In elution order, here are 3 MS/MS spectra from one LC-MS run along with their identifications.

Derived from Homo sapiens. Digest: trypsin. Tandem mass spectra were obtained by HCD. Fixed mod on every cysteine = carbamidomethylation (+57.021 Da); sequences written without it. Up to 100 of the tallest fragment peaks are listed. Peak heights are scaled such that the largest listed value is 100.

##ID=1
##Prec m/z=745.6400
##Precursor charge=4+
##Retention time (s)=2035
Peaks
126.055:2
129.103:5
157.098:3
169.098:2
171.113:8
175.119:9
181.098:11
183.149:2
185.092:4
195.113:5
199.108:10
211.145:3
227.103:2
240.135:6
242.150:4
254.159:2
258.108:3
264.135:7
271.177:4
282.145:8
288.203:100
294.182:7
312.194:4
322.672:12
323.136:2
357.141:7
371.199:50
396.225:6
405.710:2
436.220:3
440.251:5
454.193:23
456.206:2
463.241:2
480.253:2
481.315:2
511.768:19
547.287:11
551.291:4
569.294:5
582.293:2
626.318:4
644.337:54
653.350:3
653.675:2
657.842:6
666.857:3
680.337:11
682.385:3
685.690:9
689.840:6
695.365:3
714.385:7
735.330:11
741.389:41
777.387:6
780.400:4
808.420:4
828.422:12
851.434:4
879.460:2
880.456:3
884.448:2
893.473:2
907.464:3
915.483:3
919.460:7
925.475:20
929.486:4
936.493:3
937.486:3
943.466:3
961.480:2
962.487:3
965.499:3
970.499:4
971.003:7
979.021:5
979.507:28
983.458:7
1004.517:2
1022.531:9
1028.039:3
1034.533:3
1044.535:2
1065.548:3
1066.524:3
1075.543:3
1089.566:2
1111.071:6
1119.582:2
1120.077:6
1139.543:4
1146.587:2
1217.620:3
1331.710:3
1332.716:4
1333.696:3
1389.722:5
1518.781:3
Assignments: 175.119 y1; 288.203 y2; 547.287 y5; 644.337 y6; 322.672 y6^2; 741.389 y7; 371.199 y7^2; 828.422 y8; 925.475 y9; 463.241 y9^2; 1022.531 y10; 511.768 y10^2; 851.434 y16^2; 915.483 y17^2; 979.507 y18^2; 199.108 b2; 312.194 b3; 440.251 b4; 569.294 b5; 626.318 b6; 893.473 b9; 979.021 b18^2; 1119.582 b21^2; 271.177 y2-17; 405.710 y8-18^2; 907.464 y9-18; 971.003 y18-17^2; 1034.533 y19-18^2; 1120.077 y21-17^2; 181.098 b2-18; 294.182 b3-18; 970.499 b18-17^2; 1111.071 b21-17^2; 171.113 a2; 157.098 internal-PS-28; 185.092 internal-PS; 195.113 internal-PP; 227.103 internal-PE; 242.150 internal-LQ; 254.159 internal-PR; 258.108 internal-QE; 264.135 internal-PPS-18; 282.145 internal-PPS; 357.141 internal-PSGD; 396.225 internal-PGLQ; 454.193 internal-PPSGD; 551.291 internal-PRPEA; 680.337 internal-PRPEAE
Sequence: PTLQEGPGLQQKPRPEAEPPSPPSGDLR selected as M+1 (0.85)
Modified residues: none; Calculated monoisotopic mass: 2977.5257 Da; Residues whose order the peaks leave open: P1-T2, P7-L9, P13-E18, S24-D26

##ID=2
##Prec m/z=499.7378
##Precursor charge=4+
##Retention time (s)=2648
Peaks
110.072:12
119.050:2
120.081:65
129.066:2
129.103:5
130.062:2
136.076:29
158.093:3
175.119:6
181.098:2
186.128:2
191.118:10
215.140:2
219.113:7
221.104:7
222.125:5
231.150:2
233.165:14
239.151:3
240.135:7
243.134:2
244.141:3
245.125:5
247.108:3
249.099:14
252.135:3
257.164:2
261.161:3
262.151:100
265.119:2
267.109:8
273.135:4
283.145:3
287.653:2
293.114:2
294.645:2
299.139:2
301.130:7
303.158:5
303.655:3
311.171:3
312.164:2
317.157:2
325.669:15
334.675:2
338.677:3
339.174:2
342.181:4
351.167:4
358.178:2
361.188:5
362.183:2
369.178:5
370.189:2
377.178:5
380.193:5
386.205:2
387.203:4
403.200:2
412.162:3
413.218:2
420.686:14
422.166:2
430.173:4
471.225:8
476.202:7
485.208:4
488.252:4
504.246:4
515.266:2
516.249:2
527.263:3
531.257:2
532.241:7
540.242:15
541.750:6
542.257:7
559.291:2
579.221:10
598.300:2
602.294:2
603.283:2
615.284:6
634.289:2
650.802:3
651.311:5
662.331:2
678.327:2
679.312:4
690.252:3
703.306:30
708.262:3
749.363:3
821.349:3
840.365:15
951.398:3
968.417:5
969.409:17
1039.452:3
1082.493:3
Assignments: 175.119 y1; 262.151 y2; 377.178 y3; 540.242 y4; 703.306 y5; 840.365 y6; 420.686 y6^2; 969.409 y7; 485.208 y7^2; 1082.493 y8; 541.750 y8^2; 615.284 y9^2; 650.802 y10^2; 257.164 b2; 386.205 b3; 158.093 y1-17; 244.141 y2-18; 245.125 y2-17; 951.398 y7-18; 476.202 y7-18^2; 239.151 b2-18; 240.135 b2-17; 369.178 b3-17; 531.257 b4-18; 532.241 b4-17; 678.327 b5-18; 679.312 b5-17; 749.363 b6-18; 191.118 internal-FA-28; 215.140 internal-IE-28; 219.113 internal-FA; 233.165 internal-FI-28; 243.134 internal-IE; 249.099 internal-EH-18; 261.161 internal-FI; 265.119 internal-EY-28; 267.109 internal-EH; 273.135 internal-HY-28; 293.114 internal-EY; 301.130 internal-HY; 362.183 internal-IEH-18; 380.193 internal-IEH; 412.162 internal-EHY-18; 430.173 internal-EHY; 527.263 internal-FIEH; 579.221 internal-HYYD; 110.072 immonium H; 120.081 immonium F; 136.076 immonium Y
Sequence: QKEYFAFIEHYYDSR (0.99)
Modified residues: none; Calculated monoisotopic mass: 1994.9163 Da; Residues whose order the peaks leave open: Q1-K2, Y4-F5

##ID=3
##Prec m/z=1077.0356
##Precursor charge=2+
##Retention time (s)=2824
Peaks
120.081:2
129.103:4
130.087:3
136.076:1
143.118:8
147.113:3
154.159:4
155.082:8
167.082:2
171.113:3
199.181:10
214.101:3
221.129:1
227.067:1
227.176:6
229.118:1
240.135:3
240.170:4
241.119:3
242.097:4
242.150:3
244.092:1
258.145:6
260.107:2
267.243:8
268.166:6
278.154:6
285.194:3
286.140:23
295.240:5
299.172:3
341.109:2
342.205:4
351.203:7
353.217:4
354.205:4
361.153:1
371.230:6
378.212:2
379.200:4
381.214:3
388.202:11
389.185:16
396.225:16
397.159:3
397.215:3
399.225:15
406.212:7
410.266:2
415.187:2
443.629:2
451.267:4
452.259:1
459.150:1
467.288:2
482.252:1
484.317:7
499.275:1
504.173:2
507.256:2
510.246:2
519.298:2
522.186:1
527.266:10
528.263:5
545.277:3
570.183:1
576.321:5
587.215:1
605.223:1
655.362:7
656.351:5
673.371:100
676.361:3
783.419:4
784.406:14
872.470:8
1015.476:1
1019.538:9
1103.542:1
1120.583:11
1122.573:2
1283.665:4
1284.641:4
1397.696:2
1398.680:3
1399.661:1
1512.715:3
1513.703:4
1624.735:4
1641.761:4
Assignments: 147.113 y1; 278.154 y2; 406.212 y3; 519.298 y4; 576.321 y5; 673.371 y6; 872.470 y8; 1019.538 y9; 1120.583 y10; 1398.680 y12; 1513.703 y13; 1641.761 y14; 227.176 b2; 342.205 b3; 399.225 b4; 129.103 y1-18; 130.087 y1-17; 388.202 y3-18; 389.185 y3-17; 656.351 y6-17; 784.406 y7-17; 1624.735 y14-17; 381.214 b4-18; 1015.476 b9-18; 199.181 a2; 371.230 a4; 143.118 internal-GI-28; 155.082 internal-PG; 171.113 internal-GI; 229.118 internal-LD; 242.150 internal-IQ; 244.092 internal-QD; 260.107 internal-QM; 268.166 internal-PGI; 286.140 internal-LDG; 299.172 internal-GIQ; 396.225 internal-QPGI; 522.186 internal-QDN[Deamidated]Y; 527.266 internal-PGIQM; 120.081 immonium F; 136.076 immonium Y
Sequence: LLDGIQDN[Deamidated]YTFAQPGIQMK (0.90) or LLDGIQ[Deamidated]DNYTFAQPGIQMK (0.05)
Modified residues: deamidation on N8; Calculated monoisotopic mass: 2152.0511 Da; Residues whose order the peaks leave open: N8-Y9, A12-Q13